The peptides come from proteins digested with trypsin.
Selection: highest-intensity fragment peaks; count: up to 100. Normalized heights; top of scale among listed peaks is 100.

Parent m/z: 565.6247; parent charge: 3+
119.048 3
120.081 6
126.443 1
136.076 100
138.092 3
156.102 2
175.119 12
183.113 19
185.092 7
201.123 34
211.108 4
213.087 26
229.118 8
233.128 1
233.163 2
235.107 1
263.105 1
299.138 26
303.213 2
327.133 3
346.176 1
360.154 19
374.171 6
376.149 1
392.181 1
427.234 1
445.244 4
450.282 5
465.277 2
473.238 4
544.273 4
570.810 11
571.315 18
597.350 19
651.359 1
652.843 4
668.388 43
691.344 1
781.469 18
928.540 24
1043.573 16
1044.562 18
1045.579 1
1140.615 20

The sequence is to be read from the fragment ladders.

For precursor m/z 565.6247 and charge 3+: neutral mass 1693.852 Da.

Here is the y series, read from the C-terminus and starting from water plus a proton (19.018):
y1 175.119: +156.101 = R
y2 303.213: +128.094 = K
y3 450.282: +147.069 = F
y4 597.350: +147.068 = F
y5 668.388: +71.038 = A
y6 781.469: +113.081 = L/I
y7 928.540: +147.071 = F
y8 1043.573: +115.033 = D
y9 1140.615: +97.042 = P
From the final y ion to the whole peptide (MH+): 554.24 = a gap, left open

Reading the b ions from the N-terminus, with a proton (1.007) as the start:
b2 229.118: +228.111 = perhaps D + L/I, or E + V, or M + P (order unknown)
b3 392.181: +163.063 = Y

b 392.181 plus y 1140.615 differs from the neutral mass plus two protons by 163.07 = Y

Result: <228.111>YYPDFLAFFKR, incomplete where a mass is shown. L = Leu or Ile.

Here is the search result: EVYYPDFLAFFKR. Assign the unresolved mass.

228.111: EV, 228.111 by calculation
Peptide mass: 1693.850 Da (calculated).

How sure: 99%
Assigned peaks:
175.119,y(1)+
303.213,y(2)+
450.282,y(3)+
597.350,y(4)+
668.388,y(5)+
781.469,y(6)+
928.540,y(7)+
1043.573,y(8)+
1140.615,y(9)+
570.810,y(9)++
229.118,b(2)+
392.181,b(3)+
651.359,y(5)-NH3+
211.108,b(2)-H2O+
374.171,b(3)-H2O+
201.123,a(2)+
185.092,int. PD-CO
213.087,int. PD
235.107,int. DF-CO
263.105,int. DF
299.138,int. YY-CO
327.133,int. YY
360.154,int. PDF
376.149,int. YPD
473.238,int. PDFL
544.273,int. PDFLA
691.344,int. PDFLAF
120.081,imm F
136.076,imm Y